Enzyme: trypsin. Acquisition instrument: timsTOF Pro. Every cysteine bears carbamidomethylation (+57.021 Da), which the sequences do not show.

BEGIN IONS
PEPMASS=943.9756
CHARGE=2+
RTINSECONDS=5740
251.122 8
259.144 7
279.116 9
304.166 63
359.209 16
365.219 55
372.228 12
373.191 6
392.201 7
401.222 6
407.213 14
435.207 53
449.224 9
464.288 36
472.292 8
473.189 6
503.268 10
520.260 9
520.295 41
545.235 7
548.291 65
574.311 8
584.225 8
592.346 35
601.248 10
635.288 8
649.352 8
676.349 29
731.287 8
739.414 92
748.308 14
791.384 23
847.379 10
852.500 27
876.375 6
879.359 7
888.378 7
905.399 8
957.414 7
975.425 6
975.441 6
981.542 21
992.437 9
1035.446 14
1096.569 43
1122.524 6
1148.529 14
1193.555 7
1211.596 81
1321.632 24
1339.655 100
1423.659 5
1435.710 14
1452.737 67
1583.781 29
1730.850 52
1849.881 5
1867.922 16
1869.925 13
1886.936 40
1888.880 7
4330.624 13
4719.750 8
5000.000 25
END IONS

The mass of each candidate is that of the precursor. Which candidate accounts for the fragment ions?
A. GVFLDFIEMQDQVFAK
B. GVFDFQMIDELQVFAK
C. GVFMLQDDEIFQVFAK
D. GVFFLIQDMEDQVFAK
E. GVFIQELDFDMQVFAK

Result: C, GVFMLQDDEIFQVFAK. b and y ions matched in the spectrum: 7 for A, 7 for B, 20 for C, 7 for D and 7 for E.

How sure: firm, 99%
Peak labels:
251.122 → int FM-CO
279.116 → int FM
304.166 → b3
365.219 → y3
373.191 → int MLQ
392.201 → int FML
407.213 → a4
435.207 → b4
464.288 → y4
473.189 → int DDEI
520.260 → int FMLQ
520.295 → a5
548.291 → b5
592.346 → y5
676.349 → b6
739.414 → y6
791.384 → b7
852.500 → y7
981.542 → y8
1035.446 → b9
1096.569 → y9
1148.529 → b10
1211.596 → y10
1339.655 → y11
1423.659 → b12
1435.710 → y12-NH3
1452.737 → y12
1583.781 → y13
1730.850 → y14
1886.936 → precursor